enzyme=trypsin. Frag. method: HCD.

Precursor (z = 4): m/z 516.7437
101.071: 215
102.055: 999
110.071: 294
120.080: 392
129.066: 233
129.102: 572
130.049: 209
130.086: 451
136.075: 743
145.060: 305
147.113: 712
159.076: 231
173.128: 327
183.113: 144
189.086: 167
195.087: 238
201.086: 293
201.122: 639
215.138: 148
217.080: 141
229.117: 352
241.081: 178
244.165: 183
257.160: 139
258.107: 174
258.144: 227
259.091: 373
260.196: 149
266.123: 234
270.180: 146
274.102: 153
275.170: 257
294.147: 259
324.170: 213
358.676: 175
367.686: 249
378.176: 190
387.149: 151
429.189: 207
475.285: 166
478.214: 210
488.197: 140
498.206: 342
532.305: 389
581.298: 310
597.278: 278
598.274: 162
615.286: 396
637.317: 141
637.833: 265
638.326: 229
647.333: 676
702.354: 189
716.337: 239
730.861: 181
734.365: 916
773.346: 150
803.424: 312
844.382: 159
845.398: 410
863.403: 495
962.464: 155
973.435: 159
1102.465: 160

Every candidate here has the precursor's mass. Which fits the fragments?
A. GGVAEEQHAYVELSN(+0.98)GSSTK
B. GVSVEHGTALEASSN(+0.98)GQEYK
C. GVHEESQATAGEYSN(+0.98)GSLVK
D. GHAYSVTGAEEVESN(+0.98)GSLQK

D (GHAYSVTGAEEVESN(+0.98)GSLQK).

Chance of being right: 99%
Explained peaks: 101.071 -> immonium Q, 102.055 -> immonium E, 110.071 -> immonium H, 129.066 -> internal GA, 129.102 -> y1-18, 130.086 -> y1-17, 136.075 -> immonium Y, 145.060 -> internal GS, 147.113 -> y1, 159.076 -> internal TG, 173.128 -> internal VT-28, 183.113 -> internal VT-18, 189.086 -> internal ES-28, 195.087 -> b2, 201.086 -> internal AE, 201.122 -> internal VT, 217.080 -> internal ES, 229.117 -> internal EV, 241.081 -> internal EE-18, 257.160 -> y2-18, 258.107 -> internal GAE, 258.144 -> y2-17, 259.091 -> internal EE, 266.123 -> b3, 275.170 -> y2, 324.170 -> y6^2, 358.676 -> b7^2, 367.686 -> y7^2, 378.176 -> b8-18^2, 387.149 -> internal GAEE, 429.189 -> b4, 475.285 -> y4, 478.214 -> b10-18^2, 498.206 -> b5-18, 532.305 -> y5, 597.278 -> b6-18, 615.286 -> b6, 647.333 -> y6, 716.337 -> b7, 734.365 -> y7, 773.346 -> b8, 844.382 -> b9, 845.398 -> y8-18, 863.403 -> y8, 962.464 -> y9, 973.435 -> b10, 1102.465 -> b11